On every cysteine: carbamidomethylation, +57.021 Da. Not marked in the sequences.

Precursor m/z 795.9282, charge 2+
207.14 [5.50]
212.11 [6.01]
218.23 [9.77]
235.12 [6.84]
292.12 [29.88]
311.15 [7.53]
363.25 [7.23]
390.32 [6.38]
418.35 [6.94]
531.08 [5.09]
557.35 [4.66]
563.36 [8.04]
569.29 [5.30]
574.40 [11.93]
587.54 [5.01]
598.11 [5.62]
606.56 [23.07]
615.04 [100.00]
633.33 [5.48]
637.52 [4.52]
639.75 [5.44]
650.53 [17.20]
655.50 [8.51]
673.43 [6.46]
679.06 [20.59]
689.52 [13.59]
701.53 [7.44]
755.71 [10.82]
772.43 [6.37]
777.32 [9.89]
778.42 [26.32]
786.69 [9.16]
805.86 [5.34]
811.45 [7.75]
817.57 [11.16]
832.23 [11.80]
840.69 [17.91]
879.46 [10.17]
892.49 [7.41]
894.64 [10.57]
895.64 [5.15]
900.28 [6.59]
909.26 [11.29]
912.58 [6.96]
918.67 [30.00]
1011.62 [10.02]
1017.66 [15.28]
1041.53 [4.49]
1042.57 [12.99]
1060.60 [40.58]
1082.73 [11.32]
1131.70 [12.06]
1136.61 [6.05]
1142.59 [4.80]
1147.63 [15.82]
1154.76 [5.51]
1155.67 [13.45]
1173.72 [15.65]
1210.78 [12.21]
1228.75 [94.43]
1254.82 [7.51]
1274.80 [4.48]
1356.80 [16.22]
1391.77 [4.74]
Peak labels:
- y2 +AK, 218.23
- y4 +TV, 418.35
- y7 +DGV, 689.52
- y8 +K, 817.57
- y9 +T, 918.67
- y10 +V, 1017.66
- y11 +N, 1131.70
- y12 +P, 1228.75
- y12^2, 615.04
- y13^2 +A, 650.53
- y14 +G, 1356.80
- y14^2, 679.06
- b2 +SF, 235.12
- b3 +G, 292.12
- b4 +A, 363.25
- b7 +PNV, 673.43
- b12, 1173.72
- b13 +T, 1274.80
- y12-H2O, 1210.78
- b7-H2O, 655.50
- b12-H2O, 1155.67
- a2, 207.14
- y6 or b6, 574.40
First choice: SFGAPNVTKDGVTVAK (99%)
Modifications: none
Chemical formula: C70H115N19O23
Calculated monoisotopic mass: 1589.8413 Da
Measured neutral mass: 1589.842 Da
Stretches of unproven order: S1-F2, D10-V12, A15-K16

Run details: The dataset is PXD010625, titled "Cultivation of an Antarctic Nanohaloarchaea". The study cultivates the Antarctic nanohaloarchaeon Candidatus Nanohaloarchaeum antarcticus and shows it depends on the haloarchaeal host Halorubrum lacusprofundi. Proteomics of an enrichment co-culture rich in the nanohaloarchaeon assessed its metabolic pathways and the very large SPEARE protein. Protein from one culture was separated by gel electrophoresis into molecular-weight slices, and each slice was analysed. Cell pellet bead-beaten in RIPA buffer; proteins separated on 3-8% Tris-acetate gel, silver-stained, sliced by size range, reduced, alkylated, trypsin-digested in gel; nanoLC-MS/MS on Orbitrap Fusion Lumos. Digestion was done with trypsin. Spectra were acquired on Orbitrap Fusion Lumos. The fragment scans are low resolution (about ±0.5 m/z).